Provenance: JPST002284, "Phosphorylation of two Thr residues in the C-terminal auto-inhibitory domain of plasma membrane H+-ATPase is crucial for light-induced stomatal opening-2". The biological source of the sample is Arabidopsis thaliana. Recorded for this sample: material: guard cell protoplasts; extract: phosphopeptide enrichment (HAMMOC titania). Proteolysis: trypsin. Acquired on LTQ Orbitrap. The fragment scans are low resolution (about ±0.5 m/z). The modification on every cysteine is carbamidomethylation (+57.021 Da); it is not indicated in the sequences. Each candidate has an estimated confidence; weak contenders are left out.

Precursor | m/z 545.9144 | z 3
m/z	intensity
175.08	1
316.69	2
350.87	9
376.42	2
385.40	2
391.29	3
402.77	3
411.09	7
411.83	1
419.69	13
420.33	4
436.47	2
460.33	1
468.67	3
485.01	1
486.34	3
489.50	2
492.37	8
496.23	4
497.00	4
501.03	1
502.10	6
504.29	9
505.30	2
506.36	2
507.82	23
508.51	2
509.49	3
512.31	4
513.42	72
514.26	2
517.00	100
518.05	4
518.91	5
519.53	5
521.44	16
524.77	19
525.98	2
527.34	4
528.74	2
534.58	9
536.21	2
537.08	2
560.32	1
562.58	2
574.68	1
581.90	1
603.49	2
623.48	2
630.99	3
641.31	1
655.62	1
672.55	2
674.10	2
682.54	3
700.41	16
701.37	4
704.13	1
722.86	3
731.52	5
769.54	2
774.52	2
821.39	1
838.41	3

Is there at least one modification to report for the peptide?
Modified: yes (oxidation on M3 and phosphorylation on S7).

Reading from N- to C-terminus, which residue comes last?
Arginine, symbol R.

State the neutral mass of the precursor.
1634.721 Da; that is (m/z − 1.00728) times 3.

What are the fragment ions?
350.87 y6 2+ | 391.29 y3 | 419.69 b7-H3PO4 2+ | 486.34 y4-H2O | 496.23 b4-NH3 | 504.29 y4 | 505.30 y4 13C | 513.42 p-H3PO4 3+ | 517.00 b8 2+ | 630.99 y10 2+ | 682.54 b12-H3PO4 2+ | 700.41 y6 | 701.37 y6 13C | 731.52 b12 2+ | 838.41 b7-H3PO4

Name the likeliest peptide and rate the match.
NNM[Oxidation]HKQS[Phospho]PVLTDR (99%)